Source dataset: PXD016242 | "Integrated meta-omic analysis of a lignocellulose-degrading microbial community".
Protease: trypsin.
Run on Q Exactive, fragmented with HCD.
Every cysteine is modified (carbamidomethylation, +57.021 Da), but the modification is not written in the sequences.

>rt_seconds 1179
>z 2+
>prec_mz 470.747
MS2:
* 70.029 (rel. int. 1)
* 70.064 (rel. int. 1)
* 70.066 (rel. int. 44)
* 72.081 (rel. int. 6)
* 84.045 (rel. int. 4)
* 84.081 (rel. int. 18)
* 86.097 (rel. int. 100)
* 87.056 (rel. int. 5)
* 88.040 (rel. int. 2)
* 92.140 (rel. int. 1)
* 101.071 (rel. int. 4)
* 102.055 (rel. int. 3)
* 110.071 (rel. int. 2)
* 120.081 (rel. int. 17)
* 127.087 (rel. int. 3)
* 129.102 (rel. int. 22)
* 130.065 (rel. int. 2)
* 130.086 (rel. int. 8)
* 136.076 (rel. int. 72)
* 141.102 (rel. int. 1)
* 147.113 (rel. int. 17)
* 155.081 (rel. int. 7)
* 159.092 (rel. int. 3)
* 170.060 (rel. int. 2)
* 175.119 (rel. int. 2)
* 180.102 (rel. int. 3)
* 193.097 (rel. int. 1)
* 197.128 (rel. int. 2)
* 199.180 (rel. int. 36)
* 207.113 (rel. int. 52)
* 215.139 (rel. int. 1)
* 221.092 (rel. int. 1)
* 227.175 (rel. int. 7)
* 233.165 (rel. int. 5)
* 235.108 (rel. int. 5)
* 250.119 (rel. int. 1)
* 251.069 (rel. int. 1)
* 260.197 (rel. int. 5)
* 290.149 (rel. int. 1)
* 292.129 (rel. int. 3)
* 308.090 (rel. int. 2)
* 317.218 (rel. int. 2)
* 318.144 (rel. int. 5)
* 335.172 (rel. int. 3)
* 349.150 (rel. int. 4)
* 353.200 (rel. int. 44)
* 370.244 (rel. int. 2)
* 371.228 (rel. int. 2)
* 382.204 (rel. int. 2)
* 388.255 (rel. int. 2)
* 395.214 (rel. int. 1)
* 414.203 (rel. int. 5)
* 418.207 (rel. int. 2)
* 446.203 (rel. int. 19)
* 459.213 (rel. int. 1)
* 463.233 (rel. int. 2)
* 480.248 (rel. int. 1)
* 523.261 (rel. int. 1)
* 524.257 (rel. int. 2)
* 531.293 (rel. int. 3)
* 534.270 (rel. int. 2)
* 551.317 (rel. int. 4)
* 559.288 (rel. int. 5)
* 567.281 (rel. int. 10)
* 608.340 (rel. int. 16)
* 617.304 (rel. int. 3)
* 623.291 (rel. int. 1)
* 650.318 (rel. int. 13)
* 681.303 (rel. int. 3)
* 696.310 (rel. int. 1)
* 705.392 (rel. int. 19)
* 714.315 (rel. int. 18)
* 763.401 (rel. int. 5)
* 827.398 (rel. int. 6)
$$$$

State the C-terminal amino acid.
Lysine, written K.

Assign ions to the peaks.
84.081: Imm-K-17; 86.097: Imm-L/I; 129.102: y1-18; 130.086: y1-17; 147.113: y1; 199.180: a2; 227.175: b2; 260.197: y2; 308.090: internal SM(diox)G; 317.218: y3; 349.150: y6-17(2+); 382.204: y7-64(2+); 414.203: y7(2+); 480.248: y4; 567.281: y5; 650.318: y6-64; 696.310: y6-18; 714.315: y6; 763.401: y7-64; 827.398: y7

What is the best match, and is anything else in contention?
LLM(ox)SM(diox)GLK (0.90)

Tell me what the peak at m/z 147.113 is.
Ion: y1. m/z: 147.113. Corresponds to the last residue (K), charge 1+.

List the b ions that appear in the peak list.
b2.

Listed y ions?
y1, y2, y3, y4, y5, y6 and y7.